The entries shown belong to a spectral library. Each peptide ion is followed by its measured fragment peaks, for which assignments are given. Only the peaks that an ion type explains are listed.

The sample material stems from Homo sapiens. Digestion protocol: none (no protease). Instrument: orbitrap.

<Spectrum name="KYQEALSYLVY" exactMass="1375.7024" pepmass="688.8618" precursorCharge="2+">
<mz_array>101.0718 102.0554 136.0762 182.0818 185.1656 213.1593 223.1087 251.1026 281.1510 329.1451 364.1892 421.1718 549.2676 620.3047 733.3859 802.4095 820.4307 965.4817 966.4662 983.4893 1068.5702 1096.5708</mz_array>
<intensity_array>16 19 999 452 56 30 26 27 216 24 68 27 20 44 148 295 251 92 43 794 38 507</intensity_array>
<assignment>"imm(Q)" "imm(E)" "imm(Y)" "y1" "int LV-CO" "int LV" "int SY-CO" "int SY" "y2" "int QEA" "int LSY" "int YQE" "b4" "b5" "b6" "b7-H2O" "b7" "b8-H2O" "b8-NH3" "b8" "a9" "b9"</assignment>
</Spectrum>
ID confidence: high, 99%

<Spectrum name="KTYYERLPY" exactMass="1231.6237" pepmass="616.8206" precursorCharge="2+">
<mz_array>101.1081 136.0760 182.0818 212.1403 213.1229 230.1496 279.1347 365.2169 548.3190 677.3630 840.4249 954.5055 1003.4895 1086.5326 1104.5359</mz_array>
<intensity_array>107 202 14 59 19 56 243 16 91 133 422 37 990 72 999</intensity_array>
<assignment>"a1" "imm(Y)" "y1" "b2-H2O" "b2-NH3" "b2" "y2" "a3" "y4" "y5" "y6" "b7" "y7" "y8-H2O" "y8"</assignment>
</Spectrum>
ID confidence: high, 99%

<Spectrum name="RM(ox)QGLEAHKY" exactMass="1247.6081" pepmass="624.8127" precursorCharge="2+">
<mz_array>101.1077 110.0717 112.0874 293.1496 310.1769 337.1981 447.2355 470.2268 518.2759 602.3020 667.3546 731.3558 738.3915 774.3916 785.3575 802.3888 875.4489 939.4476 1003.5422 1067.5450 1248.6165</mz_array>
<intensity_array>15 999 23 101 655 88 147 29 43 29 307 283 541 35 21 584 801 318 739 457 542</intensity_array>
<assignment>"imm(K)" "imm(H)" "imm(R-NH3)" "y2-NH3" "y2" "int AHK" "y3" "b8++" "y4" "b5" "b6-CH4SO" "b6" "b7-CH4SO" "a7" "b7-NH3" "b7" "b8-CH4SO" "b8" "b9-CH4SO" "b9" "prec"</assignment>
</Spectrum>
ID confidence: high, 99%

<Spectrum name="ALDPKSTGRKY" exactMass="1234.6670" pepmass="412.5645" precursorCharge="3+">
<mz_array>86.0968 112.0880 136.0760 157.1337 182.0823 185.0923 185.1290 201.1244 213.0876 226.1554 229.1194 300.1569 310.1765 313.1880 347.6853 420.2411 523.2999 526.2823 582.8281 624.3506 693.3700 694.3549 695.3760 711.3779 839.4766 918.5140 936.5271</mz_array>
<intensity_array>680 14 546 855 94 42 201 20 25 268 73 53 20 14 41 63 43 40 21 129 22 56 20 999 169 53 975</intensity_array>
<assignment>"imm(L/I)" "imm(R-NH3)" "imm(Y)" "a2" "y1" "int DP-CO" "b2" "int LD-CO" "int DP" "int PK" "int LD" "b3" "y2" "int PKS" "y6-NH3++" "y7++" "y4" "y9++" "y10++" "y5" "y6-H2O" "y6-NH3" "b7-H2O" "y6" "y7" "y8-H2O" "y8"</assignment>
</Spectrum>
ID confidence: high, 99%